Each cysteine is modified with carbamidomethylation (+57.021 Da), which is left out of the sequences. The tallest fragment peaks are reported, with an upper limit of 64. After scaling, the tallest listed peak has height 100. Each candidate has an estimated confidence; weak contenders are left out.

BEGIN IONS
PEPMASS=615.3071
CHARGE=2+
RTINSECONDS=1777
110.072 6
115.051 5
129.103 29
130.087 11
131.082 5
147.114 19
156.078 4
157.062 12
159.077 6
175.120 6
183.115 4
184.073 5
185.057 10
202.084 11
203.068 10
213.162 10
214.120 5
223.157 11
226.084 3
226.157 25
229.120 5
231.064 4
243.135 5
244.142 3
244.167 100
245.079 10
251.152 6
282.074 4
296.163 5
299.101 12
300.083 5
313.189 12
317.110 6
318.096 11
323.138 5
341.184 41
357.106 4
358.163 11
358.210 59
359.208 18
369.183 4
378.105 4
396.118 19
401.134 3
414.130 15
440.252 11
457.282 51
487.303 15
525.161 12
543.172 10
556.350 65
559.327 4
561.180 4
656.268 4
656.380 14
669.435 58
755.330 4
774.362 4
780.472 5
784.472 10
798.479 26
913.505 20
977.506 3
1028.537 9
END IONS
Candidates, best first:
1) GGSDDELVVNPK [99%]
Modified residues: none
Molecular formula: C51H84N14O21
Theoretical neutral mass: 1228.5935 Da
Mass error: +5.0 ppm
Bond coverage: 10 of 11
Protein match: GATOR1 complex protein DEPDC5 (DEPDC5, O75140)
Position in protein: 17-28
Species: Homo sapiens
Precursor neutral mass: 1228.600 Da
Stretches of unproven order: none
Labelled peaks: y1 at 147.114 | y2 at 244.167 | y3 at 358.210 | y4 at 457.282 | y5 at 556.350 | y6 at 669.435 | y7 at 798.479 | y8 at 913.505 | y9 at 1028.537 | b2 at 115.051 | b3 at 202.084 | b4 at 317.110 | b6 at 561.180 | y1-H2O at 129.103 | y1-NH3 at 130.087 | y2-H2O at 226.157 | y3-NH3 at 341.184 | y4-NH3 at 440.252 | y7-H2O at 780.472 | b3-H2O at 184.073 | b4-H2O at 299.101 | b5-H2O at 414.130 | b6-H2O at 543.172 | b8-H2O at 755.330 | int SD-H2O at 185.057 | int SD at 203.068 | int LV at 213.162 | int VN at 214.120 | int DD at 231.064 | int EL at 243.135 | int DE at 245.079 | int SDD-H2O at 300.083 | int VVN at 313.189 | int SDD at 318.096 | int DEL at 358.163

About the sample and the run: Sample origin: Homo sapiens. Fragmentation type: HCD.